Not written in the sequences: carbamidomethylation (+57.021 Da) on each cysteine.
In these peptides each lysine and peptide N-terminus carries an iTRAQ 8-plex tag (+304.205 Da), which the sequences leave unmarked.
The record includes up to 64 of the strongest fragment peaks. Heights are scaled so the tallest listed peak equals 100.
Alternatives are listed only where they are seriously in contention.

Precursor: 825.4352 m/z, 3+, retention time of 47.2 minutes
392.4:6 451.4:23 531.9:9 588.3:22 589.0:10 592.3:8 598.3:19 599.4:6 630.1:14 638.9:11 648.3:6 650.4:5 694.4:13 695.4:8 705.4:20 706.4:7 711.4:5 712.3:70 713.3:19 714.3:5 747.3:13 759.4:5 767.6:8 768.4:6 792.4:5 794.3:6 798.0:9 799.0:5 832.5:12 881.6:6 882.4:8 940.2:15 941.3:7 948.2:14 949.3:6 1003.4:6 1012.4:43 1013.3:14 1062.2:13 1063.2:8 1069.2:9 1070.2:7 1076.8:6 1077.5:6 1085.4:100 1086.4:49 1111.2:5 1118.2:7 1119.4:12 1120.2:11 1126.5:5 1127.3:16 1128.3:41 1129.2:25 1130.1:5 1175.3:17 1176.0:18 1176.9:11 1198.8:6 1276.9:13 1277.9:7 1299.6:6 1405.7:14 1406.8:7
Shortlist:
1. SSLLDQNLTEEEVNM(ox)K (confidence 99%)
Formula: C90[13C]14H176N26[15N]2O38S | Calculated monoisotopic mass: 2473.2831 Da | Cleavages seen: 10 of 15 | From protein: Dystonin (Dst, A0A8I5ZQD4) | Location: 769-784 | Measured neutral mass: 2473.284 Da
Annotated peaks:
392.4 6 ?
451.4 23 y1 or a2
531.9 9 b7++
588.3 22 b8++
589.0 10 ?
592.3 8 b3
598.3 19 y2
599.4 6 y2 isotope
630.1 14 ?
638.9 11 b9++
648.3 6 ?
650.4 5 y8++
694.4 13 b10-H2O++ or y3-H2O
695.4 8 ?
705.4 20 b4
706.4 7 b4 isotope
711.4 5 ?
712.3 70 y3
713.3 19 y3 isotope
714.3 5 ?
747.3 13 ?
759.4 5 ?
767.6 8 ?
768.4 6 ?
792.4 5 a5
794.3 6 y4-NH3
798.0 9 ?
799.0 5 ?
832.5 12 b12++
881.6 6 ?
882.4 8 ?
940.2 15 ?
941.3 7 ?
948.2 14 ?
949.3 6 ?
1003.4 6 b15-H2O++
1012.4 43 b15++
1013.3 14 ?
1062.2 13 ?
1063.2 8 ?
1069.2 9 ?
1070.2 7 ?
1076.8 6 ?
1077.5 6 ?
1085.4 100 ?
1086.4 49 ?
1111.2 5 ?
1118.2 7 ?
1119.4 12 ?
1120.2 11 ?
1126.5 5 ?
1127.3 16 ?
1128.3 41 ?
1129.2 25 ?
1130.1 5 ?
1175.3 17 ?
1176.0 18 ?
1176.9 11 ?
1198.8 6 ?
1276.9 13 ?
1277.9 7 ?
1299.6 6 y8
1405.7 14 b10
1406.8 7 b10 isotope

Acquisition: Origin (species): Rattus rattus. Recorded for this sample: material: INS-1E insulinoma cells; strain: INS-1E. Protease: trypsin. Instrument: LTQ Orbitrap Velos (fragmentation by CID). Fragment masses are of low resolution, good to about 0.5 m/z.